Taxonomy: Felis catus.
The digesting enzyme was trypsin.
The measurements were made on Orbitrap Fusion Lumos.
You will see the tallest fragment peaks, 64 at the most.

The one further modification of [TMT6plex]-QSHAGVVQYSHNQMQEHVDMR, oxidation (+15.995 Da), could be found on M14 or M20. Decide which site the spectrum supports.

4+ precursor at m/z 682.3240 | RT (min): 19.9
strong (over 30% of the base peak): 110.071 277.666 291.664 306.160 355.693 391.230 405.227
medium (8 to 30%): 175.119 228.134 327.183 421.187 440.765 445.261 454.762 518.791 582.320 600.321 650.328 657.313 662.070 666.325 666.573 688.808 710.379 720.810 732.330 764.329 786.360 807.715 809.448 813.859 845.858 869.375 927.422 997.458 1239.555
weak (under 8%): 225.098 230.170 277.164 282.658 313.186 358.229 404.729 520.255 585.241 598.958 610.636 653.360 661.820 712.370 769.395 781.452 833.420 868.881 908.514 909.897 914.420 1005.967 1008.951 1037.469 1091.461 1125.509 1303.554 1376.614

Answer: M14 ([TMT6plex]-QSHAGVVQYSHNQM[Oxidation]QEHVDMR). When tested against y2 at 306.160, y5 at 657.313 and y6 at 786.360, the placement at M14 holds and the placement at M20 does not.

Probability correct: 99%
Labelled peaks: 175.12 y1, 306.16 y2, 421.19 y3, 520.26 y4, 657.31 y5, 786.36 y6, 914.42 y7, 1303.55 y10, 720.81 y11^2, 764.33 y12^2, 845.86 y13^2, 1008.95 y16^2, 1037.47 y17^2, 358.23 b1, 445.26 b2, 582.32 b3, 291.66 b3^2, 653.36 b4, 327.18 b4^2, 710.38 b5, 355.69 b5^2, 809.45 b6, 405.23 b6^2, 908.51 b7, 454.76 b7^2, 518.79 b8^2, 600.32 b9^2, 712.37 b11^2, 769.40 b12^2, 833.42 b13^2, 807.72 b19^3, 997.46 y8-CH4SO, 1125.51 y9-CH4SO, 1239.56 y10-CH4SO, 1376.61 y11-CH4SO, 688.81 y11-CH4SO^2, 732.33 y12-CH4SO^2, 813.86 y13-CH4SO^2, 282.66 b3-H2O^2, 781.45 a6, 666.33 prec-CH4SO^4, 225.10 int. SH, 228.13 int. VQ, 110.07 imm. H, 230.17 cleaved tag, 666.57 prec-CH4SO^4 13C